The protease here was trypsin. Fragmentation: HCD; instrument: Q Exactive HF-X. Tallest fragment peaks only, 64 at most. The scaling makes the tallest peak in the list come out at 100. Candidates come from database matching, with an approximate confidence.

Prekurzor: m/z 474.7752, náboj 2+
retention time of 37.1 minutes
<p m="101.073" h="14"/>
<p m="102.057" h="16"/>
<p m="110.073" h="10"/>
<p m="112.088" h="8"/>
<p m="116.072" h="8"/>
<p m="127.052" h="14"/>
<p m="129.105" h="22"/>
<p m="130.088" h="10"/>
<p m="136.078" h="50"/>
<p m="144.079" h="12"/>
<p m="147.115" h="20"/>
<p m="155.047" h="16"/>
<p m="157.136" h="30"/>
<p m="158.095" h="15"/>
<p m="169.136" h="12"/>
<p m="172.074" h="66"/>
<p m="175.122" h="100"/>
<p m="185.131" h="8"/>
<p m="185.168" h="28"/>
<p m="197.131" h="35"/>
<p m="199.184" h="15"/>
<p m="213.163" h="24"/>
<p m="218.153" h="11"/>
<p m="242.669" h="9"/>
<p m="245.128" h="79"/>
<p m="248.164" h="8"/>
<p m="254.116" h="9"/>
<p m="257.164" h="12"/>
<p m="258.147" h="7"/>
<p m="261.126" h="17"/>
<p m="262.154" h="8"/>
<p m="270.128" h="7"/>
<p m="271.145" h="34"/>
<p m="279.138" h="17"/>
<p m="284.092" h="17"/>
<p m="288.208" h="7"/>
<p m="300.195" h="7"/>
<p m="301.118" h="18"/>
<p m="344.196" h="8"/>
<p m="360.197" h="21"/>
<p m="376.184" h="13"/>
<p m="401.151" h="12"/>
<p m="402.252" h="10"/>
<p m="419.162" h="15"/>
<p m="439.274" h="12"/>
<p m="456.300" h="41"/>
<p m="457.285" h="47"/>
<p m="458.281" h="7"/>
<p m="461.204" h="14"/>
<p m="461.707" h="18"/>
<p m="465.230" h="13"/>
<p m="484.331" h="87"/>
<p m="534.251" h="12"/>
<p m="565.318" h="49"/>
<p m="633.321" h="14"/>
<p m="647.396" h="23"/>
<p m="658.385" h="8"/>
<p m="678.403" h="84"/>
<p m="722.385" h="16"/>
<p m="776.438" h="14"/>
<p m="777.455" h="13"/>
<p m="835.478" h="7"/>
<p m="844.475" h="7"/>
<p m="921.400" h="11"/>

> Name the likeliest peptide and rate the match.
NGVIYQVR (99%)

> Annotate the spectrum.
{"y1": 175.122, "y3": 402.252, "y4": 565.318, "y5": 678.403, "b2": 172.074, "b3": 271.145, "y1-NH3": 158.095, "y2-NH3": 257.164, "b2-NH3": 155.047, "b3-NH3": 254.116, "a2": 144.079, "Q immonium": 101.073, "R-NH3 immonium": 112.088, "Y immonium": 136.078}

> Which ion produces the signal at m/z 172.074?
Identity of m/z 172.074: b2 - the first 2 residues (NG), charge 1+.

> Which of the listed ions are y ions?
y1, y3, y4 and y5.

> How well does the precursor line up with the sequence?
The expected m/z is 474.7667, making the error +17.9 ppm.

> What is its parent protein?
GntR family transcriptional regulator (yydK, A0A1D2KKU4, Brochothrix thermosphacta), residues 53 to 60.